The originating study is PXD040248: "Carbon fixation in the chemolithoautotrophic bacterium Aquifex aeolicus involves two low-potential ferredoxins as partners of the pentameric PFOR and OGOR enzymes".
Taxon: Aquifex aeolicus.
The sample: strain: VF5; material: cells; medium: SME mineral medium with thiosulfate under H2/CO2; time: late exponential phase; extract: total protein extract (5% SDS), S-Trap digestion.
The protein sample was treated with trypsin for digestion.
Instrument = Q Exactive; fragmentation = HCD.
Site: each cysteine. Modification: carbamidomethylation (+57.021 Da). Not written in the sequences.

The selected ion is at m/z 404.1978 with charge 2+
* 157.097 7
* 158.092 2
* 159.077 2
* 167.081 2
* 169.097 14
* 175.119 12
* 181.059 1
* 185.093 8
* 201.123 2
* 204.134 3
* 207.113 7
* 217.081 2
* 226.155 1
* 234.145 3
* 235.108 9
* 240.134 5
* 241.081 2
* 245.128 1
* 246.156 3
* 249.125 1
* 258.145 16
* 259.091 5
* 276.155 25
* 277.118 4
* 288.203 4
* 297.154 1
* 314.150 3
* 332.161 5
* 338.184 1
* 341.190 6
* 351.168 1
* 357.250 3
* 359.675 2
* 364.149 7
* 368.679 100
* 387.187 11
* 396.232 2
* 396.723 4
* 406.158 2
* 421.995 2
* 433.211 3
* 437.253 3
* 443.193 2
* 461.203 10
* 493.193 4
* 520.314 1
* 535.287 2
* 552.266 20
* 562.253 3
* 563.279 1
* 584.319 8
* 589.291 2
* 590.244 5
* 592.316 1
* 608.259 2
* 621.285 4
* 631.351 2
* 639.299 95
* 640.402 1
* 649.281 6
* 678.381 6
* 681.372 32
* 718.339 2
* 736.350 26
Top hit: APSFEEK [probable, 95%]
Mods: none
Theoretical neutral mass: 806.3810 Da
Bond coverage: 4 of 6
Protein's organism: Aquifex aeolicus
Measured neutral mass: 806.381 Da
Cleavage: one end was not made by the enzyme
Fragment ions:
y2 276.16
y4 552.27
y5 639.30
y6 736.35
y6^2 368.68
b2 169.10
y2-18 258.15
y3-18 387.19
y5-18 621.29
y6-18 718.34
y6-18^2 359.68
internal-PS-28 157.10
internal-PS-18 167.08
internal-PS 185.09
internal-SF-28 207.11
internal-SF 235.11
internal-EE-18 241.08
internal-FE-28 249.13
internal-EE 259.09
internal-FE 277.12
internal-PSF-18 314.15
internal-PSF 332.16
internal-SFE 364.15
internal-FEE 406.16
internal-PSFE 461.20
internal-SFEE 493.19
internal-PSFEE 590.24